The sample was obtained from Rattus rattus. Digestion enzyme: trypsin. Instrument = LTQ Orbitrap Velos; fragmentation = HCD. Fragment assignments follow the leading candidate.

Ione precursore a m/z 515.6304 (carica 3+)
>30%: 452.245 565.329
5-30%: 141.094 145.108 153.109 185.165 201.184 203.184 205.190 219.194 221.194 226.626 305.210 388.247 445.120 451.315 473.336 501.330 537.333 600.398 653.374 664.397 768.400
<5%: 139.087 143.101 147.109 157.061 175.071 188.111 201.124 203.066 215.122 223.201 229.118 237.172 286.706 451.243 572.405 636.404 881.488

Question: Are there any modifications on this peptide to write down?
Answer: Yep: an iTRAQ 8-plex tag on the N-terminus, oxidation on M1 and an iTRAQ 8-plex tag on K8.

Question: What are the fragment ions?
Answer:
y1 +K[+304.2054]	451.315
y3 +SD	653.374
y4 +D	768.400
y5 +L	881.488
b1 +[+304.2054]-M[+15.9949]	452.245
b2 +L	565.329
b3 +V	664.397
b2-CH4SO	501.330
b3-CH4SO	600.398
a2	537.333
a3	636.404
internal DS-CO	175.071
internal LD-CO	201.124
internal DS	203.066
internal LD	229.118
whole tag	305.210

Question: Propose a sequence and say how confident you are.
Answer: [+304.2054]-M[+15.9949]LVLDSDK[+304.2054]
Confidence in the match: 0.99
Other candidates: none in contention